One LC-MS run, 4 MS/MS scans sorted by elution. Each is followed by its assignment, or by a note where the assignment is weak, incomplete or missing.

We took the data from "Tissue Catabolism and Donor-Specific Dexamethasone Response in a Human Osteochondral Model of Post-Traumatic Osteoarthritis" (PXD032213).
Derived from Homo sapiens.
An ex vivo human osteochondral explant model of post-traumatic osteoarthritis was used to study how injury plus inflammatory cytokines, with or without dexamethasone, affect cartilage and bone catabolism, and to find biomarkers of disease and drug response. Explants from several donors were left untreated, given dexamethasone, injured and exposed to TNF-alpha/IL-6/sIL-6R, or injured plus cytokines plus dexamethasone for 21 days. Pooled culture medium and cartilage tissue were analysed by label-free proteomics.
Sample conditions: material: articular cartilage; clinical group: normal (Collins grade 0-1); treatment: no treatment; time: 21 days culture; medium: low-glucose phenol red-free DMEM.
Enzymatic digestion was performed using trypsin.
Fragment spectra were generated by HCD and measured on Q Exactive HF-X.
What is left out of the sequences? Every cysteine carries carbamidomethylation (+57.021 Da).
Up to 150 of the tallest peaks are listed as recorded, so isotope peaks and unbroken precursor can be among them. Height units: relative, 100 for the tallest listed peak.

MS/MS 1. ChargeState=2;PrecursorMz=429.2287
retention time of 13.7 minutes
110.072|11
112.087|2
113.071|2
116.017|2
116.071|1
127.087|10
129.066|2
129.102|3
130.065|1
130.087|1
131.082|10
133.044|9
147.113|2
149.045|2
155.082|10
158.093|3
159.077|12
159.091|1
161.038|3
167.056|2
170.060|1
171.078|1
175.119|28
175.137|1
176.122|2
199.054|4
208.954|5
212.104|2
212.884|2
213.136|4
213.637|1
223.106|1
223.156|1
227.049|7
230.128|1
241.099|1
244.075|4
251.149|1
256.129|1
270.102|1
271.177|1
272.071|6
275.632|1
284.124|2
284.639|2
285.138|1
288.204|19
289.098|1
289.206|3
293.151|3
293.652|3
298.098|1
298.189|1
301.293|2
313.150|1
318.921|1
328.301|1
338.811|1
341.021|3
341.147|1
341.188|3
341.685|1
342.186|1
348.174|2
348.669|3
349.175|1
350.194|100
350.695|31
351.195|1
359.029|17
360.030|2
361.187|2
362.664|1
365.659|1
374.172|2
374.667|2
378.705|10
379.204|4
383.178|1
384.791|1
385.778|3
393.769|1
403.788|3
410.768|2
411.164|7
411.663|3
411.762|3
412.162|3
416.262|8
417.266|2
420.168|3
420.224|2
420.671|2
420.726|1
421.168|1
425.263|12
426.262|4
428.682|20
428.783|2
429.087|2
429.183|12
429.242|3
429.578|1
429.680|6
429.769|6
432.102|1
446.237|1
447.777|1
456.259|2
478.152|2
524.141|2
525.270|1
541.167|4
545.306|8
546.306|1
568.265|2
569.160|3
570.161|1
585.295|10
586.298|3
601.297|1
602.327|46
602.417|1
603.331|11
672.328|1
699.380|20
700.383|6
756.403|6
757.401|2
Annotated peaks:
* 112.087 = immonium R-NH3
* 127.087 = internal-GP-CO
* 131.082 = a2
* 155.082 = internal-GP
* 158.093 = y1-NH3
* 159.077 = b2
* 175.119 = y1
* 176.122 = y1 M+1
* 212.104 = internal-GPG
* 256.129 = b3
* 271.177 = y2-NH3
* 284.124 = internal-PGE
* 288.204 = y2
* 289.206 = y2 M+1
* 293.151 = y5-NH3(2+)
* 293.652 = y5-NH3(2+) M+1
* 313.150 = b4
* 341.147 = internal-GPGE
* 341.188 = y6-H2O(2+)
* 350.194 = y6(2+)
* 350.695 = y6(2+) M+1
* 351.195 = y6(2+) M+2
* 378.705 = y7(2+)
* 379.204 = y7(2+) M+1
* 416.262 = y3
* 417.266 = y3 M+1
* 420.224 = parent-H2O(2+)
* 420.726 = parent-H2O(2+) M+1
* 525.270 = internal-PGEQL
* 545.306 = y4
* 546.306 = y4 M+1
* 585.295 = y5-NH3
* 586.298 = y5-NH3 M+1
* 602.327 = y5
* 603.331 = y5 M+1
* 699.380 = y6
* 700.383 = y6 M+1
* 756.403 = y7
* 757.401 = y7 M+1
Proposed peptide: TGPGEQLR (99%)
Elemental formula: C35H60N12O13
Error: +3.0 ppm
Intensity explained: 60%
Cleavages seen: 7 of 7
Precursor neutral mass: 856.443 Da

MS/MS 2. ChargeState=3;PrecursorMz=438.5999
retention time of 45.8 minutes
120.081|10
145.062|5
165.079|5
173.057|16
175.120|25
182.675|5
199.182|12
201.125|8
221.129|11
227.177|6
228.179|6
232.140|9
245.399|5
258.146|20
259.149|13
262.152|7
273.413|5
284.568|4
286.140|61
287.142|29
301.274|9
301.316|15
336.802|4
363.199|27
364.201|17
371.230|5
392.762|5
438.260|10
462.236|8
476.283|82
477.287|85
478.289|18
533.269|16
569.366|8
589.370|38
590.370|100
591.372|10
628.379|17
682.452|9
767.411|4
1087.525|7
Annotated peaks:
* 175.120 = y1
* 232.140 = y2
* 258.146 = b2
* 462.236 = y4
* 533.269 = y5
* 569.366 = b5
* 682.452 = b6
Proposed peptide: KEVVLLVATEGR (90%)
Elemental formula: C58H104N16O18
Error: +4.9 ppm
Intensity explained: 13%
Cleavages seen: 7 of 11
Precursor neutral mass: 1312.778 Da

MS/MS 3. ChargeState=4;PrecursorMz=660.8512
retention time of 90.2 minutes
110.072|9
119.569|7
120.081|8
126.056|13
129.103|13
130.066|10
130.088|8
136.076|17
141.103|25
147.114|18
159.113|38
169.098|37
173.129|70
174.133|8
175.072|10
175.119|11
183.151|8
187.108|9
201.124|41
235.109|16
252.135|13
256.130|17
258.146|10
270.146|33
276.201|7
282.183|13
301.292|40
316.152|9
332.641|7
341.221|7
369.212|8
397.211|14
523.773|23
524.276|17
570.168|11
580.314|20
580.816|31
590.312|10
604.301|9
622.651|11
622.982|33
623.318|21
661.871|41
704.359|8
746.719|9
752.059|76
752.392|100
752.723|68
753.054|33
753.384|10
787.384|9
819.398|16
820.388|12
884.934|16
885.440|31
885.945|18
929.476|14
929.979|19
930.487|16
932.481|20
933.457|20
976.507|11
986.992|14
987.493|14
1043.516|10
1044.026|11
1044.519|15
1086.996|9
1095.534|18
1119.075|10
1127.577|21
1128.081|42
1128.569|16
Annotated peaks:
* 110.072 = immonium H
* 129.103 = y1-H2O
* 130.066 = y2-NH3(2+)
* 130.088 = y1-NH3
* 136.076 = immonium Y
* 141.103 = internal-PA-CO
* 147.114 = y1
* 159.113 = internal-SV-CO
* 169.098 = internal-PA
* 173.129 = a2
* 174.133 = a2 M+1
* 175.072 = internal-SS
* 187.108 = internal-SV
* 201.124 = b2
* 258.146 = y2-H2O
* 270.146 = b3-H2O
* 282.183 = internal-PAI
* 369.212 = b4-H2O
* 397.211 = internal-PAIN[Deamidated]
* 590.312 = y5
* 704.359 = y6
* 752.059 = y19(3+)
* 752.392 = y19(3+) M+1
* 752.723 = y19(3+) M+2
* 753.054 = y19(3+) M+3
* 819.398 = y7
* 929.476 = y15(2+)
* 929.979 = y15(2+) M+1
* 930.487 = y15(2+) M+2
* 932.481 = y8
* 986.992 = y16(2+)
* 987.493 = y16(2+) M+1
* 1043.516 = y17(2+)
* 1044.026 = y17(2+) M+1
* 1044.519 = y17(2+) M+2
* 1095.534 = y9
* 1119.075 = y19-NH3(2+)
* 1127.577 = y19(2+)
* 1128.081 = y19(2+) M+1
Proposed peptide: ISSVPAIN[Deamidated]NRLEHLYLN[Deamidated]NNSIEK (60%); or ISSVPAINN[Deamidated]RLEHLYLN[Deamidated]NNSIEK (25%); or ISSVPAIN[Deamidated]NRLEHLYLNN[Deamidated]NSIEK (5%)
Precursor neutral mass: 2639.376 Da

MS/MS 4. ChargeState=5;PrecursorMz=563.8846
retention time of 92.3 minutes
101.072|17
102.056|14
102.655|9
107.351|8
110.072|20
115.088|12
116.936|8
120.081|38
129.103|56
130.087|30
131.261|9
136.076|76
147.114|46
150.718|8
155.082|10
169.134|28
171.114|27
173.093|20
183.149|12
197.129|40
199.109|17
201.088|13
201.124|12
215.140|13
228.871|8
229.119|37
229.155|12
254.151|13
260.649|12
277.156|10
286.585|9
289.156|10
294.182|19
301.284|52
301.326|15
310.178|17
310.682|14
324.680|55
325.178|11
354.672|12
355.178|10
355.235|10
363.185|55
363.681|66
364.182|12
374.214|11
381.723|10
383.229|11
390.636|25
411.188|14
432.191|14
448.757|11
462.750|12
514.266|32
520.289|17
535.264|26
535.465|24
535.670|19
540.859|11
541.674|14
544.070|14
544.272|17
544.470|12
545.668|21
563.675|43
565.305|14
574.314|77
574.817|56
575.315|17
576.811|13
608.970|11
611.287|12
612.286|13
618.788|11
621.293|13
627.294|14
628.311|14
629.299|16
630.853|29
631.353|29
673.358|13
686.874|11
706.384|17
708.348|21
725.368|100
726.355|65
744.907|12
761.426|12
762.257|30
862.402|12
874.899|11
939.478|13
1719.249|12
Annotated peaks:
* 101.072 = immonium Q
* 102.056 = immonium E
* 120.081 = immonium F
* 354.672 = y7-H2O(2+)
* 363.681 = y7(2+)
* 364.182 = y7(2+) M+1
* 611.287 = y6-H2O
* 618.788 = y13-NH3(2+)
* 627.294 = y13(2+)
* 629.299 = y6
* 708.348 = y7-H2O
* 726.355 = y7
Proposed peptide: GSP[Oxidation]GSRGLPGFPGPQGPAGRDGAPGNPGER (10%); or GSPGSRGLP[Oxidation]GFPGPQGPAGRDGAPGNPGER (10%); or GSPGSRGLPGFP[Oxidation]GPQGPAGRDGAPGNPGER (10%); or GSPGSRGLPGFPGPQGP[Oxidation]AGRDGAPGNPGER (5%)
Precursor neutral mass: 2814.387 Da